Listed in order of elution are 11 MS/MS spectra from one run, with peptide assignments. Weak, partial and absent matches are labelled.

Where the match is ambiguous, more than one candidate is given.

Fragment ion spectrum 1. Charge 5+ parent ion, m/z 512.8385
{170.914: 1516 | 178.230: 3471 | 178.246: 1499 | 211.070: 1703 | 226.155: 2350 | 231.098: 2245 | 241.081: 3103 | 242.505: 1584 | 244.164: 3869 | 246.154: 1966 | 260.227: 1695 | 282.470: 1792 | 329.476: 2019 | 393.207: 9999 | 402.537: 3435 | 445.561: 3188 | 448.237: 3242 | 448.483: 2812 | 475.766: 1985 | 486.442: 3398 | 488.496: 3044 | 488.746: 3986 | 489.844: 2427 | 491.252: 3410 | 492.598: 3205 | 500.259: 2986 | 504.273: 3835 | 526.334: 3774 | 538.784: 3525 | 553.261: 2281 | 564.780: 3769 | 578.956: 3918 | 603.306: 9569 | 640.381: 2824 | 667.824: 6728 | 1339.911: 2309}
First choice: RRPPKGEEGS[+79.9663]EEEETENGPKPK 90%
Chemical formula: C102H167N32O43P; Calculated mass: 2559.1602 Da; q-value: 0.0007
Fragment ions:
b11-H3PO4 2+ 603.31
b12-H3PO4 2+ 667.82
y2 244.16
b9 2+ 504.27
y5 526.33
y10 2+ 564.78
b10-H3PO4 2+ 538.78
y9-H2O 2+ 491.25
y9 2+ 500.26
y6 640.38
y2-H2O 226.16
b8 2+ 475.77

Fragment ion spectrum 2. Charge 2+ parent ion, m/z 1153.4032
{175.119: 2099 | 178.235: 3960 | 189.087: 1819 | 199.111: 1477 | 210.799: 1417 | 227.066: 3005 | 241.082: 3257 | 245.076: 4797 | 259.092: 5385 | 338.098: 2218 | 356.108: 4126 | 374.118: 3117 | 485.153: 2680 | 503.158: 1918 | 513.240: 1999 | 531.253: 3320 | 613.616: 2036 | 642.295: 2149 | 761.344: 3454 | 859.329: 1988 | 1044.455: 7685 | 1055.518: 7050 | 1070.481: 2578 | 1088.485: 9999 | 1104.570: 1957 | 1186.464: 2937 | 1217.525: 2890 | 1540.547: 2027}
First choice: EDEEEDEDEPTETETS[+79.9663]GER 60%; EDEEEDEDEPTETET[+79.9663]SGER 30%
Fragment ions, taking the likeliest candidate:
y10-H3PO4 1088.49
int(EE) 259.09
b2 245.08
b3-H2O 356.11
y7-H3PO4 761.34
y5-H3PO4 531.25
int(EE-H2O) 241.08
b3 374.12
b2-H2O 227.07
y10 1186.46
y11-H3PO4 1217.53
b4-H2O 485.15
y1 175.12
y7 859.33
b4 503.16

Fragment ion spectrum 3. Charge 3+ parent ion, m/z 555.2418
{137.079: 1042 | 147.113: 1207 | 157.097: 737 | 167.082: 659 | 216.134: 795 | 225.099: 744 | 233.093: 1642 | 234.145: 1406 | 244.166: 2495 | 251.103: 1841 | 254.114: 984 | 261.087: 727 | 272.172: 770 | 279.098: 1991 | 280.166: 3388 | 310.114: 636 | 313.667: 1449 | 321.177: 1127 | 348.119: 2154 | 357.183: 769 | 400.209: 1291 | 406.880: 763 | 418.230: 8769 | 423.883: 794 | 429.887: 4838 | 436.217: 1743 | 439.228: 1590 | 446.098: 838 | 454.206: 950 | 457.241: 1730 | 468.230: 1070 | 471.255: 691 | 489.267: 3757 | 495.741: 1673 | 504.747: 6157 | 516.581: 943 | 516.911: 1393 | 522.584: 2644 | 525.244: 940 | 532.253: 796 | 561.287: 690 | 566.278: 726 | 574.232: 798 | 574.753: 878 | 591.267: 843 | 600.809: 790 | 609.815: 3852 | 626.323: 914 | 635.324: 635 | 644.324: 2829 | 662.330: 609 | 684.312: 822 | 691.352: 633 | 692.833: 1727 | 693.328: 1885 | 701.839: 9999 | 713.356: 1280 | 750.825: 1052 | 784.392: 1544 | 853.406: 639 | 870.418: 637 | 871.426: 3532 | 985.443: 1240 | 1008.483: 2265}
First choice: YDS[+79.9663]PLHSASHAPSSK 99%
Chemical formula: C68H103N20O27P; Calculated mass: 1662.7039 Da
Fragment ions:
y14-H3PO4 2+ 701.84
y4 418.23
y10 2+ 504.75
y12 2+ 609.82
y5 489.27
y9 871.43
y13-H3PO4 2+ 644.32
precursor-H3PO4 3+ 522.58
y10 1008.48
b3-H3PO4 348.12
b2 279.10
a2 251.10
y9 2+ 436.22
y10-H2O 2+ 495.74
y8 784.39
y6 2+ 313.67
y2 234.15
y7 713.36
y1 147.11
y3 321.18
y14 2+ 750.83
y6 626.32
b11-H3PO4 2+ 574.75
b3 446.10
y13-H2O 2+ 684.31
y2-H2O 216.13
y12-H2O 2+ 600.81
y7 2+ 357.18
y12 3+ 406.88
int(HS) 225.10
b2-H2O 261.09
y5-H2O 471.26
y11 2+ 561.29

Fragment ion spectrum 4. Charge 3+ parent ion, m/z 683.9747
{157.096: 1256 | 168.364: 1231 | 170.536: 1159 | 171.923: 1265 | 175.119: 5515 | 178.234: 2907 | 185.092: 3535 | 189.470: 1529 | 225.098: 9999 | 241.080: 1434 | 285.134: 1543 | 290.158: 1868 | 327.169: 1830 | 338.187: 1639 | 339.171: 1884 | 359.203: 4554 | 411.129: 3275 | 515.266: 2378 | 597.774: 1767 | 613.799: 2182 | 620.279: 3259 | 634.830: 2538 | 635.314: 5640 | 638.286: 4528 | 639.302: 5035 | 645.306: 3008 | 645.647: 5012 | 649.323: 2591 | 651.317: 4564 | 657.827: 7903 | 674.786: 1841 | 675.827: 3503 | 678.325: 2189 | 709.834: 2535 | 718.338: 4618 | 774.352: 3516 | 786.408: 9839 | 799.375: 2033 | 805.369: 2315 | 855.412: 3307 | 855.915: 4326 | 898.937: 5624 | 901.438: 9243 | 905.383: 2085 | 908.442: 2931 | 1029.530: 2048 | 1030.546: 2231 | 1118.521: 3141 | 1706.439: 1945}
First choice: HSLSGSS[+79.9663]PGMKDTPQTPSR 50%; HSLS[+79.9663]GSSPGMKDTPQTPSR 25%; HSLSGS[+79.9663]SPGMKDTPQTPSR 20%
Fragment ions, taking the likeliest candidate:
b2 225.10
y7 786.41
y8 901.44
y12 2+ 657.83
y1 175.12
precursor-H3PO4 3+ 651.32
y3 359.20
b7-H3PO4 638.29
y9 2+ 515.27
y9 1029.53
b6 2+ 285.13

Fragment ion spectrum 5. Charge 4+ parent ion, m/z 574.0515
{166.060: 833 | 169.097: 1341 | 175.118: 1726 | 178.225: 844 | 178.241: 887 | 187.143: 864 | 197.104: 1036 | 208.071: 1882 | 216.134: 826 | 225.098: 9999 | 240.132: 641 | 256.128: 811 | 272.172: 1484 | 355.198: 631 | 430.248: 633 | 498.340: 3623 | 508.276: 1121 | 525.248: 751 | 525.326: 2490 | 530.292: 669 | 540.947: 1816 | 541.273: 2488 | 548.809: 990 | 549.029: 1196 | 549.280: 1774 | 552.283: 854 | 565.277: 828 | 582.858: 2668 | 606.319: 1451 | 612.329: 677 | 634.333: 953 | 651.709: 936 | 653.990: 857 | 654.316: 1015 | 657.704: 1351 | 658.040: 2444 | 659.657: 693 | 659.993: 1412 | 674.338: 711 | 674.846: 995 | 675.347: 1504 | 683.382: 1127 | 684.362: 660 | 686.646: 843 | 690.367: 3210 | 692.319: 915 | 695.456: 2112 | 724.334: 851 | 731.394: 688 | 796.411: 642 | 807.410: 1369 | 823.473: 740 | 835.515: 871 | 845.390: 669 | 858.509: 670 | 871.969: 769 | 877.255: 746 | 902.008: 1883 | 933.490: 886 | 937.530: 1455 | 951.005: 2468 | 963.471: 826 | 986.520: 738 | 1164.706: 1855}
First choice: SHPASASAPRS[+79.9663]PPAATTKPLLR 60%; SHPASAS[+79.9663]APRSPPAATTKPLLR 15%; SHPASASAPRSPPAATT[+79.9663]KPLLR 5%; SHPASASAPRSPPAAT[+79.9663]TKPLLR 5%
Fragment ions, taking the likeliest candidate:
b2 225.10
y4 498.34
y20 3+ 690.37
y11 2+ 582.86
y10-H2O 2+ 525.33
y18 2+ 951.01
y18-H3PO4 2+ 902.01
y11 1164.71
y1 175.12
y19-H3PO4 2+ 937.53
int(PA) 169.10
a2 197.10
y18 3+ 634.33
int(PAS) 256.13
y16 2+ 871.97
y19 2+ 986.52
int(PAA) 240.13

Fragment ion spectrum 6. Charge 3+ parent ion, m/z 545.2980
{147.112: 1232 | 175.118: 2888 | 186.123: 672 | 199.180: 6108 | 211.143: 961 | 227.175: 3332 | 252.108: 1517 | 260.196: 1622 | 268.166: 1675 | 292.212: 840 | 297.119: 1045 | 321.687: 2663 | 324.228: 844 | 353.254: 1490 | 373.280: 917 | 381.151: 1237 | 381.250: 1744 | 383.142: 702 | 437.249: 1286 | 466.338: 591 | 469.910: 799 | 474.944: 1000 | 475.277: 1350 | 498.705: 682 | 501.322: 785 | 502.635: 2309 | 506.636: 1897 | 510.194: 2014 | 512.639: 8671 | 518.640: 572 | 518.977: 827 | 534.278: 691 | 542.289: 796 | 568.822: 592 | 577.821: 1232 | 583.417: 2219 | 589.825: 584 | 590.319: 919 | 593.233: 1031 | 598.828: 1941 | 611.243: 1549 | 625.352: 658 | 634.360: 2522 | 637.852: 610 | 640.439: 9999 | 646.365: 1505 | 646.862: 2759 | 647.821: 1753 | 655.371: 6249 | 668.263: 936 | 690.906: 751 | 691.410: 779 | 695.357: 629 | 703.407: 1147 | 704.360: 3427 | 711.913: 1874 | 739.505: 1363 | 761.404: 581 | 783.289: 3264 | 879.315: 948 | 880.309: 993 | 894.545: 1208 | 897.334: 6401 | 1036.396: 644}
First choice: LLLLERSS[+79.9663]PVRDR 80%; LLLLERS[+79.9663]SPVRDR 20%
Fragment ions, taking the likeliest candidate:
precursor-H3PO4 3+ 512.64
y11-H3PO4 2+ 655.37
a2 199.18
y11 2+ 704.36
b2 227.18
y1 175.12
y5 2+ 321.69
y10-H3PO4 2+ 598.83
y12-H3PO4 2+ 711.91
y10 2+ 647.82
b8-H3PO4 894.55
y11 3+ 469.91
y9-H3PO4 2+ 542.29
y5-NH3 625.35
y11-H2O 2+ 695.36
Another precursor seems to contribute: HNEETGDNVGPLIIK/3 at m/z 545.95, with y1 147.11, b2 252.11, y2 260.20, y3 373.28, b3 381.15, b4 510.19, y5 583.42, b5 611.24, y6 640.44, b6 668.26, y7 739.51, b7 783.29, b8 897.33

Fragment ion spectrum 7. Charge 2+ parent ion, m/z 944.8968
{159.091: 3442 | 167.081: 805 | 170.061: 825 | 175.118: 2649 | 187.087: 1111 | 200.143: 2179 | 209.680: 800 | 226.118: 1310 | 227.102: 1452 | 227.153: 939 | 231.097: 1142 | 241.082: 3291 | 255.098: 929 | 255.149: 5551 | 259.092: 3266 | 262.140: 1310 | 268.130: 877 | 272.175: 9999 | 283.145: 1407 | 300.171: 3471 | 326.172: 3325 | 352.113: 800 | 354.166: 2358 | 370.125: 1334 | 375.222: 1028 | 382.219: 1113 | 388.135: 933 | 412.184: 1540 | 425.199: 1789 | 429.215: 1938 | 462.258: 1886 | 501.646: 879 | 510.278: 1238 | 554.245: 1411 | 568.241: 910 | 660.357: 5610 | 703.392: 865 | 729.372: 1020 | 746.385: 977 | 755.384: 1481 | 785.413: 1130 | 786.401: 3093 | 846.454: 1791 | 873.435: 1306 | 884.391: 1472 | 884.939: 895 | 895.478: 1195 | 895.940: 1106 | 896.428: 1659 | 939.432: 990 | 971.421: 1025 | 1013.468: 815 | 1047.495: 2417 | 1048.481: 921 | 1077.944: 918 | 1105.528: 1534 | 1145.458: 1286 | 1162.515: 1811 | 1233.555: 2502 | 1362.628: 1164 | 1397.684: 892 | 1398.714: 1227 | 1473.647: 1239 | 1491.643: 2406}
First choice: WLEEADSSSGS[+79.9663]PTSIDK 98%
Chemical formula: C76H118N19O35P; Calculated mass: 1887.7775 Da; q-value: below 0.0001
Fragment ions:
a2 272.18
y6 660.36
b2 300.17
immonium W 159.09
int(EE-H2O) 241.08
int(EE) 259.09
y8-H3PO4 786.40
y13-H3PO4 1233.56
y11-H3PO4 1047.50
y15-H3PO4 1491.64
b3 429.22
y4 462.26
y12-H3PO4 1162.52
y8 884.39
y2 262.14
y9-H3PO4 873.44
y11 1145.46
y14-H3PO4 1362.63
int(EE-CO) 231.10
y3 375.22
y9 971.42
y7-H3PO4 729.37

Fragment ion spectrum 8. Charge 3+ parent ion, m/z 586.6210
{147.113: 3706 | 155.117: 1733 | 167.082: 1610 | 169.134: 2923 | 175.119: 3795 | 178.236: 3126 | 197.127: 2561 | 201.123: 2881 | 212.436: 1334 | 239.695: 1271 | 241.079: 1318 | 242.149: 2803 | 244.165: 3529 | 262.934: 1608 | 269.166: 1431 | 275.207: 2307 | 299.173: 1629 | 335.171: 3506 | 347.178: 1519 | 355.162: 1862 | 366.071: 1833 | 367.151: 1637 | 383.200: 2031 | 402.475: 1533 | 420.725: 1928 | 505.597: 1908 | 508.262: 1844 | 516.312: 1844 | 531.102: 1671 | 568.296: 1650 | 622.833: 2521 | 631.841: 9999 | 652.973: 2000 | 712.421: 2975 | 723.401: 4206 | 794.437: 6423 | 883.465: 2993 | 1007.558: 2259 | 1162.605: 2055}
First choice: QS[+79.9663]SLPGTGGVASDFVKK 50%; QSS[+79.9663]LPGTGGVASDFVKK 40%
Fragment ions, taking the likeliest candidate:
y13 2+ 631.84
y7 794.44
y6 723.40
y1 147.11
y13-H2O 2+ 622.83
y2 275.21
y10 1007.56
b3-NH3 366.07

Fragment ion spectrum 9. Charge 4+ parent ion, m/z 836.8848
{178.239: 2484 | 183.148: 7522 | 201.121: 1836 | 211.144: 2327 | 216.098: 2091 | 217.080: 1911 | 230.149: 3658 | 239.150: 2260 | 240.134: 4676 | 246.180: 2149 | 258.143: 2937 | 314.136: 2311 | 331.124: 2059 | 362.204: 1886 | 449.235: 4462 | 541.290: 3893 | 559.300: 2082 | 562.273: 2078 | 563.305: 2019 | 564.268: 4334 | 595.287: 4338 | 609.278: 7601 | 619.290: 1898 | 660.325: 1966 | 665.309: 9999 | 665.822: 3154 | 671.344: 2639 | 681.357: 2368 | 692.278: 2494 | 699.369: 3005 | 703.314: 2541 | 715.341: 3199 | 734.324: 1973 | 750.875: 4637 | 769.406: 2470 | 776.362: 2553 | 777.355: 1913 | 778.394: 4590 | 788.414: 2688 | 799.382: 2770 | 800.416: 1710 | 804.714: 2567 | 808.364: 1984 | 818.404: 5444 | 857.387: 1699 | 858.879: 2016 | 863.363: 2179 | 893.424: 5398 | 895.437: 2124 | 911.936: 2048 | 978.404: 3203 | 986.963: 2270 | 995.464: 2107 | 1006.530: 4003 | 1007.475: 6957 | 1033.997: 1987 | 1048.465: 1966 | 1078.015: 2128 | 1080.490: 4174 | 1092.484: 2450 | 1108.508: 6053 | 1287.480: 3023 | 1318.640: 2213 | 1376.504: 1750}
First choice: ETTKVGT[+79.9663]PTDIHS[+79.9663]EKELPITNDITDSSQK 35%; ETTKVGT[+79.9663]PT[+79.9663]DIHSEKELPITNDITDSSQK 20%; ET[+79.9663]TKVGTPTDIHS[+79.9663]EKELPITNDITDSSQK 10%; ET[+79.9663]TKVGTPT[+79.9663]DIHSEKELPITNDITDSSQK 5%; something else 30%
Fragment ions, taking the likeliest candidate:
y6 665.31
y9 1007.48
y10 1108.51
y8 893.42
y7 778.39
y4 449.24
y5 564.27
b5-H2O 541.29
b9-NH3 978.40
b7-H3PO4 699.37
y2-NH3 258.14
b3-H2O 314.14
y12 1318.64
b9 995.46
b5 559.30
int(TND) 331.12
y3 362.20

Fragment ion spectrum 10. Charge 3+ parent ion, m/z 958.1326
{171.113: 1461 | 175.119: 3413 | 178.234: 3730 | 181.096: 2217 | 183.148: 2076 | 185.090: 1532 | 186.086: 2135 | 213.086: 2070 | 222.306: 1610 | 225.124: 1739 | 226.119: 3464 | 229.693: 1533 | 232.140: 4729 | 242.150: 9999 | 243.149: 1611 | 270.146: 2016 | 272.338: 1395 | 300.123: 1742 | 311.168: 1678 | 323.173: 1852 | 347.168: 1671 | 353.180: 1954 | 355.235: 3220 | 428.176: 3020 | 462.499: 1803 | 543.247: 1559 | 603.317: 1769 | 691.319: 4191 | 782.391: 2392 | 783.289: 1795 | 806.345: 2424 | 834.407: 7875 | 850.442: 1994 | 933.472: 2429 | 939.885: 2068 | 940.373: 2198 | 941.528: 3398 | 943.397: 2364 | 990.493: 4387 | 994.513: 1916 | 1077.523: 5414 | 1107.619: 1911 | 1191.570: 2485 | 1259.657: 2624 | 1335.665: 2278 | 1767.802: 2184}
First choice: IQIPDSQPQS[+79.9663]PGPLGSLSGVGSSGGLSNR 60%; IQIPDSQPQSPGPLGS[+79.9663]LSGVGSSGGLSNR 25%; something else 15%
Fragment ions, taking the likeliest candidate:
b2 242.15
y9 834.41
y12 1077.52
y11 990.49
y1 175.12
b3 355.24
int(PDSQ) 428.18
y10 933.47
b7 782.39
y6 603.32
b2-NH3 225.12

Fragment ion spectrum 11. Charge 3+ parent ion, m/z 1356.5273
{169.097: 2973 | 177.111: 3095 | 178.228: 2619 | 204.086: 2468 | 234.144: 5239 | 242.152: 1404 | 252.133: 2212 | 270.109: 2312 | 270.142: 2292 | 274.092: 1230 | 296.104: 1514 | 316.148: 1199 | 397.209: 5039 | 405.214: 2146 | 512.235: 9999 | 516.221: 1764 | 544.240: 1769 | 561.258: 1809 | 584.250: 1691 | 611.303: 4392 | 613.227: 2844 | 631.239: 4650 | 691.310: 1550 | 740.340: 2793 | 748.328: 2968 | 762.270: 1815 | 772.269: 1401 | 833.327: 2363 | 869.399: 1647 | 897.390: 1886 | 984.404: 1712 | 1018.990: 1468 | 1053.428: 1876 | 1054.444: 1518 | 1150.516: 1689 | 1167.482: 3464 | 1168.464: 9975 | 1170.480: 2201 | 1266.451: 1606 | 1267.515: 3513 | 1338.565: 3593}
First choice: QLGDFFGMSNSYAEC[+57.0215]YPATMDDMAVDS[+79.9663]DEEVDYSK 90%
Chemical formula: C169H244N39O68PS4; Calculated mass: 4066.5454 Da; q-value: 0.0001
Fragment ions:
y4 512.24
y10-H3PO4 1168.46
y2 234.14
y3 397.21
int(PATMDD) 631.24
y5 611.30
y12-H3PO4 1338.57
y11-H3PO4 1267.52
b11-NH3 1167.48
int(PA) 169.10
b7-NH3 748.33
y6 740.34
y9-H3PO4 1053.43
b5 561.26
b5-NH3 544.24
y8 984.40
y7 869.40
y10 1266.45
b6-NH3 691.31
b2 242.15

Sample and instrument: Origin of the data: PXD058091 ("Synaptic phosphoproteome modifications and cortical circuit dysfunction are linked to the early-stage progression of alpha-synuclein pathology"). The sample derives from Mus musculus. Recorded for this sample: strain: C57; material: sensorimotor cortex homogenate; treatment: alpha-synuclein preformed fibrils; time: 3 months post-injection; extract: phosphopeptide enrichment (PolyMAC). Digestion protease: trypsin. Fragmentation by HCD; spectra measured on Orbitrap Fusion Lumos.